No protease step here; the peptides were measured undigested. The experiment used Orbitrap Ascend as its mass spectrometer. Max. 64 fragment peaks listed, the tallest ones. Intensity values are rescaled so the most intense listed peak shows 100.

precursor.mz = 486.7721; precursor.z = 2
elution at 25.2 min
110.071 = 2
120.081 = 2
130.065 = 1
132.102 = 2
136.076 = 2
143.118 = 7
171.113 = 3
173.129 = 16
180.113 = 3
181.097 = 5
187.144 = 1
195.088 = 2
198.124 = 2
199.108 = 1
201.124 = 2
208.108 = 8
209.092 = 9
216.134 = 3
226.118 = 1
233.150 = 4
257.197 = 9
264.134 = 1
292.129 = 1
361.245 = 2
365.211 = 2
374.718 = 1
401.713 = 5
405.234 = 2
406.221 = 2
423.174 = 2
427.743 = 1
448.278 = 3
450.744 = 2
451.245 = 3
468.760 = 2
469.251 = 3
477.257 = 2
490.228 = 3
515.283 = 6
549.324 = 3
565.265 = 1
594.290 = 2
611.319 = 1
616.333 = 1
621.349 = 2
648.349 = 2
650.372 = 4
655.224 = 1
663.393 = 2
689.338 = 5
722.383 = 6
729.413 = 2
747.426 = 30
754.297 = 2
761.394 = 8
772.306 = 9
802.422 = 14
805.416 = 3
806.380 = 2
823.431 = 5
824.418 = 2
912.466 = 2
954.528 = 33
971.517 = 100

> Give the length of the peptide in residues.
The peptide is 9 residues long.

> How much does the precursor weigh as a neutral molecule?
M = (m/z − 1.00728) × 2 = 971.530 Da.

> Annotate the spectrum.
132.102 [y1]; 198.124 [a2]; 208.108 [b2-H2O]; 209.092 [b2-NH3]; 226.118 [b2]; 233.150 [y2]; 361.245 [y3]; 365.211 [y7-H2O(2+)]; 448.278 [y4]; 515.283 [int(PTTSK)]; 549.324 [y5]; 594.290 [b6-H2O]; 616.333 [int(PTTSKT)]; 650.372 [y6]; 722.383 [b7-H2O]; 729.413 [y7-H2O]; 747.426 [y7]; 823.431 [b8-H2O]; 824.418 [b8-NH3]

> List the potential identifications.
QPPTTSKTL
Confidence: 99%